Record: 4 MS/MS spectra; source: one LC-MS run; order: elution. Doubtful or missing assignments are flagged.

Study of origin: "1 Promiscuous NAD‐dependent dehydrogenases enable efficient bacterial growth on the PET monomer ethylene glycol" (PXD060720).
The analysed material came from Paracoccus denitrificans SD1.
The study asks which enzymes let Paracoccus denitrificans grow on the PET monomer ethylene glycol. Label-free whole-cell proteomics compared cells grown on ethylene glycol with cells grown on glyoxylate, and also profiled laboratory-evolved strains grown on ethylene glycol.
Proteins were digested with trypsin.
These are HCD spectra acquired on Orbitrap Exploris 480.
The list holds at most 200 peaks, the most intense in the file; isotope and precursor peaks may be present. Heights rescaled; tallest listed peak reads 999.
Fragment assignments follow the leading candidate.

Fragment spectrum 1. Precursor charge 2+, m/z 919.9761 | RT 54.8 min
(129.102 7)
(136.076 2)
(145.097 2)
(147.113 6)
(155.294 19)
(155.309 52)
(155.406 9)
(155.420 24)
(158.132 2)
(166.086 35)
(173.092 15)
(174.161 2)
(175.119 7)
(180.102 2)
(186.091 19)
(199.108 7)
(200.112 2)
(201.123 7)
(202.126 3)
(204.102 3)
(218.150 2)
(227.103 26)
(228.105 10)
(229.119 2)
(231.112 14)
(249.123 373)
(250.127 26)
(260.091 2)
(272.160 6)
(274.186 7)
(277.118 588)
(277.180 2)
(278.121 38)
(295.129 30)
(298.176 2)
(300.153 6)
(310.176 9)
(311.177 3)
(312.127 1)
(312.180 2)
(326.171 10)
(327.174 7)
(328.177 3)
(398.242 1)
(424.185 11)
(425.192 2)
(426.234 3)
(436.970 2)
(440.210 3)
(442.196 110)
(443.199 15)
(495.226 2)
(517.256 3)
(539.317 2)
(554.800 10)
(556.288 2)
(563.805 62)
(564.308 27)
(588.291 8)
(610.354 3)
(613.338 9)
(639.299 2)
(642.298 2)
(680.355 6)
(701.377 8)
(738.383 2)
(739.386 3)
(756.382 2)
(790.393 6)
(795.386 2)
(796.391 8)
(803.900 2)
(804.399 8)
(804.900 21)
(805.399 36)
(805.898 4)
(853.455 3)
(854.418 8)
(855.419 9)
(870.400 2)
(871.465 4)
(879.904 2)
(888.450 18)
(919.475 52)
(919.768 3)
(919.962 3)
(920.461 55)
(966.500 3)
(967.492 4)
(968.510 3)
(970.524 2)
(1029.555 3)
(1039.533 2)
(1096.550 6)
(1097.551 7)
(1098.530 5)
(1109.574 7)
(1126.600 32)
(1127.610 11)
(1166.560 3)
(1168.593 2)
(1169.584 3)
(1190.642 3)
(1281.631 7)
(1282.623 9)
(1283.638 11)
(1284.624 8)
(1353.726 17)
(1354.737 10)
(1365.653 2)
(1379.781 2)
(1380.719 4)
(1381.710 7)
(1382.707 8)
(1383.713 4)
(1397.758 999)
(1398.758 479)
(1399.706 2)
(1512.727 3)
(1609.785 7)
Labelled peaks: no assignments
Top hit: unknown

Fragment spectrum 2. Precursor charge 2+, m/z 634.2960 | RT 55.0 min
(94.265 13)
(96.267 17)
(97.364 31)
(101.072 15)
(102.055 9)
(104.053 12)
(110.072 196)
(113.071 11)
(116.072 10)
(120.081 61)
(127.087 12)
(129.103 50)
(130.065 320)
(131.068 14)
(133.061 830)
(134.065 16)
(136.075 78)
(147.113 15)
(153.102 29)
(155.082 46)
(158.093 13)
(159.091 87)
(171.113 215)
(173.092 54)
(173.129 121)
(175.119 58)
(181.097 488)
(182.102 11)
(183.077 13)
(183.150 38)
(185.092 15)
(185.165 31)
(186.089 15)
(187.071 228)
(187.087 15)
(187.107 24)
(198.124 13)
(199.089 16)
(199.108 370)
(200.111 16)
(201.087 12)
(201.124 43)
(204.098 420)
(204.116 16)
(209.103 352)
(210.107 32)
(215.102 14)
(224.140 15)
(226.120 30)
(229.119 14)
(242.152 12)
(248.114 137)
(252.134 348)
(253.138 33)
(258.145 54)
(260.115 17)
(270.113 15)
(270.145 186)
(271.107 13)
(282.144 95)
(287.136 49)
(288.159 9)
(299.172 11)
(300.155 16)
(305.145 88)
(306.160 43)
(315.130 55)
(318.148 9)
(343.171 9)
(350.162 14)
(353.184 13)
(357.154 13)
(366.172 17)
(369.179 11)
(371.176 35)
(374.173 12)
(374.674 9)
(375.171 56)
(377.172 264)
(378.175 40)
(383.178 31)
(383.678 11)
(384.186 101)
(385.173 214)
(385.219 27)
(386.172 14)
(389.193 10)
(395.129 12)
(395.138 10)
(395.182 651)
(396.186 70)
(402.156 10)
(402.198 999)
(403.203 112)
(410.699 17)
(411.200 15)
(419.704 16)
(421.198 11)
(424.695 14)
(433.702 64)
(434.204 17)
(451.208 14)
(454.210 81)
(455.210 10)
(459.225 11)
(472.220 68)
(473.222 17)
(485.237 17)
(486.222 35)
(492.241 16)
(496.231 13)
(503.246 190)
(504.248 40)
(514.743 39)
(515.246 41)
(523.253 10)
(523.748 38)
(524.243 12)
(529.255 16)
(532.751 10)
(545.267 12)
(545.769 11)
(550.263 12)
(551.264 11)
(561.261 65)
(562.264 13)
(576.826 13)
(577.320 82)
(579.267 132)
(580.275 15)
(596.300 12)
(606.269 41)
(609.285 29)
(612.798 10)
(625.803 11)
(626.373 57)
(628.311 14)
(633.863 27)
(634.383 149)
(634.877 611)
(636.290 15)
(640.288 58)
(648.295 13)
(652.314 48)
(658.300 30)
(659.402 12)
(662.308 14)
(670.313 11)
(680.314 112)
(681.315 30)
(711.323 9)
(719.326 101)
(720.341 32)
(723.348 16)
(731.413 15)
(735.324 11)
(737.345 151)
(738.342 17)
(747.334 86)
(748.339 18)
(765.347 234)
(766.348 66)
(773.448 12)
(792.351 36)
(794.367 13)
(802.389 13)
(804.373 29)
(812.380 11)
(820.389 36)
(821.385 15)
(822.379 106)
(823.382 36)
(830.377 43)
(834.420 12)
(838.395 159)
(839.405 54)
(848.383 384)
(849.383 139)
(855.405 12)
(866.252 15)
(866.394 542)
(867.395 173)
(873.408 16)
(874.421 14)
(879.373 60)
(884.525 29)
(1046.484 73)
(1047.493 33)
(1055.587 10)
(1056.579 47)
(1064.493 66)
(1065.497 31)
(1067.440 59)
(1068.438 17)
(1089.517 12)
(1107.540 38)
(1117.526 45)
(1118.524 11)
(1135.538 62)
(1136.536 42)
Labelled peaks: no assignments
Top hit: unassigned

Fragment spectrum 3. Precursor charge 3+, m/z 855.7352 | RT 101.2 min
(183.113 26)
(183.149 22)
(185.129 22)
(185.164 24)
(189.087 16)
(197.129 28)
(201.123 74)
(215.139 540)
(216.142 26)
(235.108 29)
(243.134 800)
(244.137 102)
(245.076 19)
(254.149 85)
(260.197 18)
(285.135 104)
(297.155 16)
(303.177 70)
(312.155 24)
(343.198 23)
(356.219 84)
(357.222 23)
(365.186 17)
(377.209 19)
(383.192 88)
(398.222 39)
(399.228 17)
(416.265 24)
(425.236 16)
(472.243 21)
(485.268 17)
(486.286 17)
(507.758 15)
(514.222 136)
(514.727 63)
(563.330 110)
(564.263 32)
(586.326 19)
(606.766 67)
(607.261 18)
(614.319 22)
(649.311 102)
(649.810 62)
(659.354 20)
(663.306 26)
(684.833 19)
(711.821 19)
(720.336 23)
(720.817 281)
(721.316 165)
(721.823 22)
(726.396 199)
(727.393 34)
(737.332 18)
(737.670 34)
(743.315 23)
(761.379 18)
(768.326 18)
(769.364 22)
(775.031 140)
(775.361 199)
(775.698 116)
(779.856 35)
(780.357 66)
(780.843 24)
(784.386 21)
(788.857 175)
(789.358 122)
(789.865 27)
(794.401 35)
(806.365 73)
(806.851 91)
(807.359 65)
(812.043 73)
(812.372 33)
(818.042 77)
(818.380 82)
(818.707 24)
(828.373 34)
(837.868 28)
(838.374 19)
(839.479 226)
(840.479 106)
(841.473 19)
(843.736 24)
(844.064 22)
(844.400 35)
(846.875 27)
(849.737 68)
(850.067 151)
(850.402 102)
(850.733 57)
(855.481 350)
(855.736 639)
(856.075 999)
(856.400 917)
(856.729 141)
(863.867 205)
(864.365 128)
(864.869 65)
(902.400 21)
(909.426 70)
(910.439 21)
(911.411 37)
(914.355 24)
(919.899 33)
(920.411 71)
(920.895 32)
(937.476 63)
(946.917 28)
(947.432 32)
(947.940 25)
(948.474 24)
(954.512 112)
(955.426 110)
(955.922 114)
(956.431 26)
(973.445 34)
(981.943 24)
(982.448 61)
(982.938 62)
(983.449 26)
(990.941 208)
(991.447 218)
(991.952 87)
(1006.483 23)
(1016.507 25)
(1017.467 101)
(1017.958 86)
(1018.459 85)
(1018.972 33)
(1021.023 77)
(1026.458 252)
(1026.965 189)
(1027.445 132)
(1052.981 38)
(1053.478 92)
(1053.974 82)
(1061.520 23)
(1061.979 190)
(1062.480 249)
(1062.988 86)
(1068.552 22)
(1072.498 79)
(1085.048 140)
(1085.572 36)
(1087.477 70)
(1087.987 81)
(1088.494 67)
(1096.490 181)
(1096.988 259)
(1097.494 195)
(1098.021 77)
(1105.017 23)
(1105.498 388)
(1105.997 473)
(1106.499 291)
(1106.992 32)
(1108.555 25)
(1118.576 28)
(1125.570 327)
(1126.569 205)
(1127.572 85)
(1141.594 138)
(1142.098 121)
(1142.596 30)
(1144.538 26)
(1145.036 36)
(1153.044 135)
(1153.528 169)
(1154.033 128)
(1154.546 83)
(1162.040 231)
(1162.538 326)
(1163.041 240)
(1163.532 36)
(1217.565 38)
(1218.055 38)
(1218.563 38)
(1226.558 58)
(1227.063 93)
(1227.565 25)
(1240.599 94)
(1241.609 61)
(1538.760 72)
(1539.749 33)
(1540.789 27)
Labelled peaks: no assignments
Top hit: no reliable match

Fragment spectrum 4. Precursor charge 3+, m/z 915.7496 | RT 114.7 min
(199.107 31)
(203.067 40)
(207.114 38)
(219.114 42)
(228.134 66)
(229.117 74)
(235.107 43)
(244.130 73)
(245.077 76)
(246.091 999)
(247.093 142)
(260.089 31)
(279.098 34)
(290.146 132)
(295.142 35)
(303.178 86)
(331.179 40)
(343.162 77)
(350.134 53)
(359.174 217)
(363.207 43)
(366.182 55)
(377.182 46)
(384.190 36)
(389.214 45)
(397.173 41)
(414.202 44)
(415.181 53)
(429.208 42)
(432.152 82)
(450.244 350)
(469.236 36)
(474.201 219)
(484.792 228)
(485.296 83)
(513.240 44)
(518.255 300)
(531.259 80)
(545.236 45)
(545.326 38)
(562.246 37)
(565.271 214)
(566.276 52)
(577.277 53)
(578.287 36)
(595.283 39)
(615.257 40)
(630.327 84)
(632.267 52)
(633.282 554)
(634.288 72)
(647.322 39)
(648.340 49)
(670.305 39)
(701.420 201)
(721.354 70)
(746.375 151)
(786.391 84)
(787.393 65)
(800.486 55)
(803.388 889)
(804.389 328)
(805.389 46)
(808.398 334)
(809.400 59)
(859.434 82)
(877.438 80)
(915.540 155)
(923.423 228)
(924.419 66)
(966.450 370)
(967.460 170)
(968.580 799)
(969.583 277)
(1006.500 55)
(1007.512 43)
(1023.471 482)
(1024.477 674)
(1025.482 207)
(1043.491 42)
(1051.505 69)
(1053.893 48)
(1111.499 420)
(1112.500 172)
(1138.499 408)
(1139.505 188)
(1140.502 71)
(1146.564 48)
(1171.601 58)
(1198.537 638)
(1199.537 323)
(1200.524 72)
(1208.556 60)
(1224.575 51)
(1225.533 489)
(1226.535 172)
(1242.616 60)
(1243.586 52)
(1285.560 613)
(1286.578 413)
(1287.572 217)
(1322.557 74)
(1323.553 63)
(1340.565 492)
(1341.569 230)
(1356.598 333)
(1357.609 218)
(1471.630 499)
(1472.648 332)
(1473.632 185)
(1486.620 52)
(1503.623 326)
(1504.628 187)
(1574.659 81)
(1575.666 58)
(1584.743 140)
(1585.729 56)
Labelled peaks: no assignments
Top hit: no confident match
Part of the spectrum fits: LDEGFLGFATIADADELPAVGVGLIDK (3+), giving b2+ 229.117, b4+ 415.181, y5+ 545.326, y7+ 701.420, y8+ 800.486, y10+ 968.580, b10+ 1051.505